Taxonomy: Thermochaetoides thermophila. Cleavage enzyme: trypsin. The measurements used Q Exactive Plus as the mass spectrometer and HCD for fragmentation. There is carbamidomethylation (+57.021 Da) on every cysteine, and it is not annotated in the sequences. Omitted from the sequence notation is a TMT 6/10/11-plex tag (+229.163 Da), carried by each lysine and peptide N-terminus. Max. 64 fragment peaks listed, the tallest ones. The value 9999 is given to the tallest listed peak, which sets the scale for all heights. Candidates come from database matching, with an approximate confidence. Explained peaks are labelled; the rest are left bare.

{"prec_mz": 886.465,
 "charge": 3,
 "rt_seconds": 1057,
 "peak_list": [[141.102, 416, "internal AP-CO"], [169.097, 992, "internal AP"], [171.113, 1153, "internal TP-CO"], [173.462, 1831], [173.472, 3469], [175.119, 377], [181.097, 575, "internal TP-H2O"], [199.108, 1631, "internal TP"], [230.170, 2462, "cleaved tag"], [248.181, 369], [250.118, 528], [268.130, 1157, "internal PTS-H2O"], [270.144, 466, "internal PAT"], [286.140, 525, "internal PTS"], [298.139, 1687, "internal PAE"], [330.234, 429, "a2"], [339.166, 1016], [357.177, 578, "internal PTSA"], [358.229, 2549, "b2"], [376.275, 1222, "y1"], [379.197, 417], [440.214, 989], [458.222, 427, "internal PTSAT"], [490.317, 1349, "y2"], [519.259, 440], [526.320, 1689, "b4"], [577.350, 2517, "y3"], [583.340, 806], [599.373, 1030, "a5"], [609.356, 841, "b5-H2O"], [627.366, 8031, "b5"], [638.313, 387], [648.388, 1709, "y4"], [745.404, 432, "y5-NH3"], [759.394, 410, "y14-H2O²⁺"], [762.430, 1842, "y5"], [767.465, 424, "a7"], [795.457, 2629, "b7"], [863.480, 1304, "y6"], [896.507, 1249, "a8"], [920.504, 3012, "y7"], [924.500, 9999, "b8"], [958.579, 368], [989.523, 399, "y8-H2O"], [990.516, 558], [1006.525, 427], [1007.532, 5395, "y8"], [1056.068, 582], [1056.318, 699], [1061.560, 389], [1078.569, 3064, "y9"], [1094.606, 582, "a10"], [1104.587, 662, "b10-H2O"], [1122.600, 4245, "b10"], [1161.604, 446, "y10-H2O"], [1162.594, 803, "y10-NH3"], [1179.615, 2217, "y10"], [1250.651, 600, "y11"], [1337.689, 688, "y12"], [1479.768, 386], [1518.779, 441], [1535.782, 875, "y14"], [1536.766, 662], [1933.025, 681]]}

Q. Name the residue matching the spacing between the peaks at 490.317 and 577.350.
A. With a residue mass of 87.032, serine (S) matches the gap of 87.033.

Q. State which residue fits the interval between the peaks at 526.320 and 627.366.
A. Taking the difference yields 101.046, in agreement with threonine (T), residue mass 101.048.

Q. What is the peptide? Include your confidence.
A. GAPATPAEPTPTSATASGTNASNK
Confidence: high, 99%
Could also be: none